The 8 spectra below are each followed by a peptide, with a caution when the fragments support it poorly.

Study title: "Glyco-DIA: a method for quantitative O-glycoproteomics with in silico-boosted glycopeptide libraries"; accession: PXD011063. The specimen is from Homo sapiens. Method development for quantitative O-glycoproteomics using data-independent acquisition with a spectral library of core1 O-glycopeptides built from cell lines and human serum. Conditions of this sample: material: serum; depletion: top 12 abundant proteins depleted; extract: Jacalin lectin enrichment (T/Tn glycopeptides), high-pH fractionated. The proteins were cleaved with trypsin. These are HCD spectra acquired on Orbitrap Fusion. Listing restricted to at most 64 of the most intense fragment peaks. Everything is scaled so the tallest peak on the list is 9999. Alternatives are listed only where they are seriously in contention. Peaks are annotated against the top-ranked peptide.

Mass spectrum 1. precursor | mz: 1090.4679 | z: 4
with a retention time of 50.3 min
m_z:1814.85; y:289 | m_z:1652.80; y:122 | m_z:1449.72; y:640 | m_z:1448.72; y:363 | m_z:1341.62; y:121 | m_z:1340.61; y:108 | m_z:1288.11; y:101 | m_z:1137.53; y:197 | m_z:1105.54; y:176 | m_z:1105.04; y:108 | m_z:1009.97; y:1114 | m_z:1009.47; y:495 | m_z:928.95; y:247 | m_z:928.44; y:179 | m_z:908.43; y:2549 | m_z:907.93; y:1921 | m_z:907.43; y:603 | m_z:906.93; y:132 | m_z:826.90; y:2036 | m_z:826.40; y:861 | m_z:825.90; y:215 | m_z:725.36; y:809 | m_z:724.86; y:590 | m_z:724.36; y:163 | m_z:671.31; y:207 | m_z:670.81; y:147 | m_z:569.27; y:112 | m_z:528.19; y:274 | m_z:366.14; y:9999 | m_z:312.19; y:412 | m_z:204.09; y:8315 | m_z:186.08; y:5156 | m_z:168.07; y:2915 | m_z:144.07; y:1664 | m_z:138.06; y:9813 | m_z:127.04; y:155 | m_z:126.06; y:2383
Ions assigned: none
Sequence: unassigned
Precursor neutral mass: 4357.842 Da

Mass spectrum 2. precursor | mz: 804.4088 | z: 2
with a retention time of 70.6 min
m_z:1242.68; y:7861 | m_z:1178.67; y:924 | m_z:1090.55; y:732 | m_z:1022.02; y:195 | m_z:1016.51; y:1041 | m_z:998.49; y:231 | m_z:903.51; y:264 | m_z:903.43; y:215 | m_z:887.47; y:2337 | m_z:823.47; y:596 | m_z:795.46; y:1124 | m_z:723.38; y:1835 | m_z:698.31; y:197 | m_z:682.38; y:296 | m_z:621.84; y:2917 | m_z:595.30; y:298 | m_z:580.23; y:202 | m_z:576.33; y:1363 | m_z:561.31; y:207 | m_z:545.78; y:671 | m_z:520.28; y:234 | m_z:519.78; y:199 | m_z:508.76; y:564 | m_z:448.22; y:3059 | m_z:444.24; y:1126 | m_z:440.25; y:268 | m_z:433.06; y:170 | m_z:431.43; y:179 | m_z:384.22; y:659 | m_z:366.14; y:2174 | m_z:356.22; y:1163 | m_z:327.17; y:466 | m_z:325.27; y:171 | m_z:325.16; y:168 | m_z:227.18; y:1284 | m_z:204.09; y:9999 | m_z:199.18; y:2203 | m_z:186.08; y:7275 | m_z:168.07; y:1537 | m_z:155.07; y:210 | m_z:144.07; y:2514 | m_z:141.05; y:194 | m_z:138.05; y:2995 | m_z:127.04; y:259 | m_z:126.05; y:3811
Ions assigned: y4 at 448.22, y5 +I at 561.31, y8 +PTQ at 887.47, y8++ at 444.24, y9 +E at 1016.51, y9++ at 508.76, b2 +IL at 227.18, b3 +E at 356.22, b6 +PTQ at 682.38, b7 +I at 795.46, y4-CH4SO at 384.22, y8-CH4SO at 823.47, y9-H2O at 998.49, a2 at 199.18, HexNAc fragment oxonium at 138.05, HexNAc fragment oxonium at 144.07, HexNAc-2H2O oxonium at 168.07, HexNAc-H2O oxonium at 186.08, HexNAc oxonium at 204.09, HexHexNAc oxonium at 366.14, Y0++ at 621.84, Y1++ at 723.38, Y0 at 1242.68, internal PTQ at 327.17, internal PTQI at 440.25
Sequence: ILEPT(O-HexNAc1Hex1)QIPGM(ox)K 90%
Mods: O-linked sugar of composition HexNAc1Hex1 on T5 and oxidation on M10
Formula: C69H118N14O27S
Precursor mass error: +1.2 ppm
Species: Homo sapiens
Precursor neutral mass: 1606.803 Da
Residues whose order the peaks leave open: P4-Q6, P8-K11

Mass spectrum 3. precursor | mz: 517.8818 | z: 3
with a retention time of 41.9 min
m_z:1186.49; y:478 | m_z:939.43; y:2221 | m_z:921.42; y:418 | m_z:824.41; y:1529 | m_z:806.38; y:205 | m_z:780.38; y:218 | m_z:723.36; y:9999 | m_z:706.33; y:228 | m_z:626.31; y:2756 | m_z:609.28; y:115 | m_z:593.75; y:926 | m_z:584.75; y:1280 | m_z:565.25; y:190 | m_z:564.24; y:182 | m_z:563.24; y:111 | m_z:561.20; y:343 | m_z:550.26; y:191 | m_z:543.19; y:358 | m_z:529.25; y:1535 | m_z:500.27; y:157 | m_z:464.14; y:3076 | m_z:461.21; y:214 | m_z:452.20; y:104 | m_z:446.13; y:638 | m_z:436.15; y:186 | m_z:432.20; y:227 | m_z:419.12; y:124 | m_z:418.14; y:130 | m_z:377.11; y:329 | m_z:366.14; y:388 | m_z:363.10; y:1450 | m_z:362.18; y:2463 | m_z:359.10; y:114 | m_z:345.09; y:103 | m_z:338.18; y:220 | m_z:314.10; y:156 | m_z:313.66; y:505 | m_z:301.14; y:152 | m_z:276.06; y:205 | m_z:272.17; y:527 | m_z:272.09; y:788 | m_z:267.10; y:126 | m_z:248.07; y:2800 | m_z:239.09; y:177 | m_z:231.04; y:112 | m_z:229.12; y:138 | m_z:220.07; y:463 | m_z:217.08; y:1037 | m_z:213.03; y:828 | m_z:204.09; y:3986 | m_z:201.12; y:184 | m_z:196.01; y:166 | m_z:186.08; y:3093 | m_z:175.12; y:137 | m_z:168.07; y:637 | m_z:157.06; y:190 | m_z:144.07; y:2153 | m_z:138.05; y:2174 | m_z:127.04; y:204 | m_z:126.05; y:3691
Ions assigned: y1 +R at 175.12, y2 +P at 272.17, y3 +C(cam) at 432.20, y4 +P at 529.25, y5 +P at 626.31, y5++ at 313.66, y6 +P at 723.36, y6++ at 362.18, y7 +T at 824.41, y8 +D at 939.43, b2 +SC(cam) at 248.07, b3 +D at 363.10, b4 +T at 464.14, b5 +P at 561.20, y5-NH3 at 609.28, y6-NH3 at 706.33, y8-H2O at 921.42, y8-H2O++ at 461.21, b3-H2O at 345.09, b4-H2O at 446.13, b5-H2O at 543.19, a2 at 220.07, a4 at 436.15, HexNAc fragment oxonium at 138.05, HexNAc fragment oxonium at 144.07, HexNAc-2H2O oxonium at 168.07, HexNAc-H2O oxonium at 186.08, HexNAc oxonium at 204.09, HexHexNAc oxonium at 366.14, Y0++ at 593.75, Y0 at 1186.49, internal DT at 217.08, internal C(cam)D at 276.06, internal C(cam)DT-H2O at 359.10, internal C(cam)DT at 377.11, internal PPPC(cam) at 452.20
Sequence: SC(cam)DTPPPC(cam)PR, carrying O-linked sugar of composition HexNAc1Hex1 (+365.132 Da) at an undetermined site 90%
Precursor neutral mass: 1550.624 Da

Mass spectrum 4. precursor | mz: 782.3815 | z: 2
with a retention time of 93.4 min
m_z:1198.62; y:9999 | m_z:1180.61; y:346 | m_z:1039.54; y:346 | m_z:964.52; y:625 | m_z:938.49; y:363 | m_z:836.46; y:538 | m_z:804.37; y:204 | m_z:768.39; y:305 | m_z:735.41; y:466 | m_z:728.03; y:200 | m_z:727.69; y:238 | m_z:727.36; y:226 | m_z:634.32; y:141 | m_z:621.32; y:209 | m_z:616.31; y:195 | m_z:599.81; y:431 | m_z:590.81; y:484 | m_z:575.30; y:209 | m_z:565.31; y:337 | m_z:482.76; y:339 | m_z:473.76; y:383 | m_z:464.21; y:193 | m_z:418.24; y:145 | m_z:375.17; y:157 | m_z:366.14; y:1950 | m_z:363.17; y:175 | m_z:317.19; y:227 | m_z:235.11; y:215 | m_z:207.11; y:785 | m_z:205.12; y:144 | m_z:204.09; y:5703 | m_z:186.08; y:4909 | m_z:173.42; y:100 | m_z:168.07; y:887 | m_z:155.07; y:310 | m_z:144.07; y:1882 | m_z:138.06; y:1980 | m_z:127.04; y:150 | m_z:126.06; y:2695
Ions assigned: y3 +AAR at 317.19, y4 +T at 418.24, y5 +F at 565.31, y7 +GL at 735.41, y8 +T at 836.46, y9 +Q at 964.52, y9++ at 482.76, b2 +SF at 235.11, b3 +Q at 363.17, b4 +T at 464.21, b6 +GL at 634.32, y9-H2O++ at 473.76, b6-H2O at 616.31, a2 at 207.11, HexNAc fragment oxonium at 138.06, HexNAc fragment oxonium at 144.07, HexNAc-2H2O oxonium at 168.07, HexNAc-H2O oxonium at 186.08, HexNAc oxonium at 204.09, HexHexNAc oxonium at 366.14, Y0++ at 599.81, Y0 at 1198.62
Sequence: SFQTGLFTAAR plus O-linked sugar of composition HexNAc1Hex1 (+365.132 Da), site not determined 90%
Precursor neutral mass: 1562.748 Da

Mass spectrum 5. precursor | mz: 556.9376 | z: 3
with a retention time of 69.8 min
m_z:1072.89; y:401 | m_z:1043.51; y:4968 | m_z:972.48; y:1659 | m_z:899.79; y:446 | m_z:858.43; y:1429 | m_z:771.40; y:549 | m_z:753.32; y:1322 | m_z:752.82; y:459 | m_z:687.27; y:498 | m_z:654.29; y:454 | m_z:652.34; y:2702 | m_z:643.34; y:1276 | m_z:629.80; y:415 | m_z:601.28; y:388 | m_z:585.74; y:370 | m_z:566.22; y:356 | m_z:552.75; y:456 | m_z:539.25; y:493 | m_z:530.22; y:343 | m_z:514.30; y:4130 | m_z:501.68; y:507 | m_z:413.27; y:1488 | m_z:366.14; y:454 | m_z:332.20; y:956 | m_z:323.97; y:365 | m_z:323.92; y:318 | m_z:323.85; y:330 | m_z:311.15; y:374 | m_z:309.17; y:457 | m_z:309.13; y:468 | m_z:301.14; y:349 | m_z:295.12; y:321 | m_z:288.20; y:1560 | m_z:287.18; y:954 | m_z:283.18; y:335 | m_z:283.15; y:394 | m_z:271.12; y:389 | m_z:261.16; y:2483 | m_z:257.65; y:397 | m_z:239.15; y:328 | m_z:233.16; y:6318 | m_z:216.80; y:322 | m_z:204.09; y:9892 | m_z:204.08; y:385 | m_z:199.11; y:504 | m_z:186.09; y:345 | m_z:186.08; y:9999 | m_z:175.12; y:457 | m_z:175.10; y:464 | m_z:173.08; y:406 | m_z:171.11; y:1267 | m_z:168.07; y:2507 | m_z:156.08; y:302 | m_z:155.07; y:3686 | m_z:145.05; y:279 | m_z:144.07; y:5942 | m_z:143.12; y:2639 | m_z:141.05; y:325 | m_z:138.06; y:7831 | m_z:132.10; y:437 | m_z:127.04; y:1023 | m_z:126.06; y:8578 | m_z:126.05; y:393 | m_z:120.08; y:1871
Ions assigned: y1 +R at 175.12, y2 +I at 288.20, y4 +PE at 514.30, y4++ at 257.65, y5 +E at 643.34, y6 +Q at 771.40, y7 +S at 858.43, y8 +N at 972.48, y9 +A at 1043.51, b2 +FI at 261.16, b3 +A at 332.20, a2 at 233.16, HexNAc fragment oxonium at 138.06, HexNAc fragment oxonium at 144.07, HexNAc-2H2O oxonium at 168.07, HexNAc-H2O oxonium at 186.08, HexNAc oxonium at 204.09, HexHexNAc oxonium at 366.14, Y0++ at 652.34, internal AN at 186.09, F immonium at 120.08
Sequence: FIANS(O-HexNAc1Hex1)QEPEIR 90%
Mods: O-linked sugar of composition HexNAc1Hex1 on S5
Formula: C71H113N17O29
Precursor mass error: +1.2 ppm
Species: Homo sapiens
Precursor neutral mass: 1667.791 Da
Residues whose order the peaks leave open: F1-I2, P8-E9

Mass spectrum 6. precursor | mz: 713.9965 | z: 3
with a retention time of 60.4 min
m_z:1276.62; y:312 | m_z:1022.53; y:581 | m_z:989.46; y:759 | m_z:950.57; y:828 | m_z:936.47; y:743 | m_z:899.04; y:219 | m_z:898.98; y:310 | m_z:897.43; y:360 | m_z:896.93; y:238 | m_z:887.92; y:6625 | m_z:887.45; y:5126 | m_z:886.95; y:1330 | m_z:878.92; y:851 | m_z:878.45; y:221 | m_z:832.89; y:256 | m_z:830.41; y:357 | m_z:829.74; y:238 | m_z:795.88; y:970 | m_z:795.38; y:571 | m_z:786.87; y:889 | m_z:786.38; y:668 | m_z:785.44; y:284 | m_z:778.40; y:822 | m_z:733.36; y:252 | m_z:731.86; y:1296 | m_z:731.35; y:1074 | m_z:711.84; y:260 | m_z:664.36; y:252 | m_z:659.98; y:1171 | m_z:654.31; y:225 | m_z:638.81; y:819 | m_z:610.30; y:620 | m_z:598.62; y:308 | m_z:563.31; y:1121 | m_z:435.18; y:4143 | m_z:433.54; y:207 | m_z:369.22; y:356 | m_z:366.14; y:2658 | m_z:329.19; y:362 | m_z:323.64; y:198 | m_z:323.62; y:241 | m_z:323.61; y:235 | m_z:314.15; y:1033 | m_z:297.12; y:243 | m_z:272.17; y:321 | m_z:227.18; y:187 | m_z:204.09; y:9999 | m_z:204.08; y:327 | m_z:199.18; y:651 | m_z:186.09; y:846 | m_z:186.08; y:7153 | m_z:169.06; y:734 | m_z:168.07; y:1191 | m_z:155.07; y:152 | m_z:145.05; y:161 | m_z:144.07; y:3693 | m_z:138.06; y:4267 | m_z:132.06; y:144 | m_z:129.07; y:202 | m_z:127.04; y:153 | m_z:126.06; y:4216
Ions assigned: y2 +PR at 272.17, y3 +G at 329.19, y5 +PH at 563.31, y6 +T at 664.36, y8 +GG at 778.40, y10 +GT at 936.47, y12++ +PW at 610.30, y13 +G at 1276.62, y13++ at 638.81, y15++ +GQ at 731.35, y16++ +Q at 795.38, b2 +GQ at 186.09, b3 +Q at 314.15, y16-H2O++ at 786.38, y16-NH3++ at 786.87, b2-NH3 at 169.06, b3-NH3 at 297.12, HexNAc fragment oxonium at 138.06, HexNAc fragment oxonium at 144.07, HexNAc-2H2O oxonium at 168.07, HexNAc-H2O oxonium at 186.08, HexNAc oxonium at 204.09, HexHexNAc oxonium at 366.14, Y1+++ at 659.98, Y0++ at 887.92, Y1++ at 989.46, y15++ M+1 at 731.86, y16++ M+1 at 795.88
Sequence: GQQGQGPWGTGGTPHGPR, carrying O-linked sugar of composition HexNAc1Hex1 (+365.132 Da) at an undetermined site 90%
Precursor neutral mass: 2138.968 Da

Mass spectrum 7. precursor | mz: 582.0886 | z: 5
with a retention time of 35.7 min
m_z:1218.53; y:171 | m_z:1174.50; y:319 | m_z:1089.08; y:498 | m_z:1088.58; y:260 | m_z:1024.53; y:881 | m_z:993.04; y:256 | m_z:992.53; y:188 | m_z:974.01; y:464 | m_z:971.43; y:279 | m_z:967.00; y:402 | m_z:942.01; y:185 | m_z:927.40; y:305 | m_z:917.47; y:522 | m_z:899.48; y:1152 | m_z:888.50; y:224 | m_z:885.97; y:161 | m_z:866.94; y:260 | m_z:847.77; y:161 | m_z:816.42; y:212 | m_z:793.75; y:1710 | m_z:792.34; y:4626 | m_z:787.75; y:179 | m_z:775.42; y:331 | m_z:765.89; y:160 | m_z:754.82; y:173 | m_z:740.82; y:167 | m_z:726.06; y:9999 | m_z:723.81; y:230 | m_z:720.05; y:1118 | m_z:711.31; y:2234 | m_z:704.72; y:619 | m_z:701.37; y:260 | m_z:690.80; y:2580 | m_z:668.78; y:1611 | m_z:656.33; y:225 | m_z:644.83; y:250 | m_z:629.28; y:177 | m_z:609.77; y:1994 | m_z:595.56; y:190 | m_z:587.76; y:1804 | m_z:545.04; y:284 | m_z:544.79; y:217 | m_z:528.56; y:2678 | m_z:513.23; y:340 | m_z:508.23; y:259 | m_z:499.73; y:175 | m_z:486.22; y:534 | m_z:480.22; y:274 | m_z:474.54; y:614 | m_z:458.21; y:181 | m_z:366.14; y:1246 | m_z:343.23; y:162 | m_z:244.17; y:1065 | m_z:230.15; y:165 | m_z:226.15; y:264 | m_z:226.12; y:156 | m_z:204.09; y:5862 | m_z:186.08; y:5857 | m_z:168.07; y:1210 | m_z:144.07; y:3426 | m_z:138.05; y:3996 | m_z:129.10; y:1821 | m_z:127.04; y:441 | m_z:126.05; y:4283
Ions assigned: y2 +PK at 244.17, y8 at 899.48, y11++ +M(ox)NK at 644.83, y12++ +I at 701.37, y13++ +E at 765.89, y14++ +T at 816.42, y15++ +T at 866.94, y16++ +T at 917.47, y17++ +I at 974.01, y18++ +T at 1024.53, b2 +KT at 230.15, b3 +I at 343.23, b7 at 775.42, b8 +I at 888.50, b17++ at 967.00, y1-H2O at 129.10, y2-H2O at 226.15, y17-CH4SO++ at 942.01, y18-CH4SO++ at 992.53, HexNAc fragment oxonium at 138.05, HexNAc fragment oxonium at 144.07, HexNAc-2H2O oxonium at 168.07, HexNAc-H2O oxonium at 186.08, HexNAc oxonium at 204.09, HexHexNAc oxonium at 366.14, Y0++++ at 544.79, Y1++++ at 595.56, Y0+++ at 726.06, Y1+++ at 793.75, Y0++ at 1088.58, internal PEETAK at 656.33, Y0++++ M+1 at 545.04, y18-CH4SO++ M+1 at 993.04, Y0++ M+1 at 1089.08
Sequence: KTITTTEIM(ox)NKPEETAKPK and O-linked sugar of composition HexNAc2Hex2 (+730.264 Da), position not fixed by the fragments 90%
Precursor neutral mass: 2905.407 Da

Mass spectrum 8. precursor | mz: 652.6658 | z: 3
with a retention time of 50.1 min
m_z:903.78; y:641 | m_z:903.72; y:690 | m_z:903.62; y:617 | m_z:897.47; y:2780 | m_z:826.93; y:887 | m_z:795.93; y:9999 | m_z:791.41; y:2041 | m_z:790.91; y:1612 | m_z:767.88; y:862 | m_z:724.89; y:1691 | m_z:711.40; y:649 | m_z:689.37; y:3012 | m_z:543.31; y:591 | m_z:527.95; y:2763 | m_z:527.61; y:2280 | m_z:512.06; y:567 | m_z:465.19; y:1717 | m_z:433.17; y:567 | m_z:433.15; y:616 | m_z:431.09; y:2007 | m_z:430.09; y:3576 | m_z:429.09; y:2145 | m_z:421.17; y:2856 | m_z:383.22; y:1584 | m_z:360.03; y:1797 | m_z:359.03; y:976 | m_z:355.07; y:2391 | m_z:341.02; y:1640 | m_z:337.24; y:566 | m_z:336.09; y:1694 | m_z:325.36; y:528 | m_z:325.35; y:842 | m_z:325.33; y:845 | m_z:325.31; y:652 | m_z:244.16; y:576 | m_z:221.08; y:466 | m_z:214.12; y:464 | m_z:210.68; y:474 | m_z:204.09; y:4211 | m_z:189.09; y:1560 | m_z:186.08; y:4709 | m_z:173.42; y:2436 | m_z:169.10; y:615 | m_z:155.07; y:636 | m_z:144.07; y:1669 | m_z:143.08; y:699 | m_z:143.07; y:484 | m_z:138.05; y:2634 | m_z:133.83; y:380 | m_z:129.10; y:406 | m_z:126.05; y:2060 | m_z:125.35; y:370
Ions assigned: none
Sequence: unidentified
Precursor neutral mass: 1954.976 Da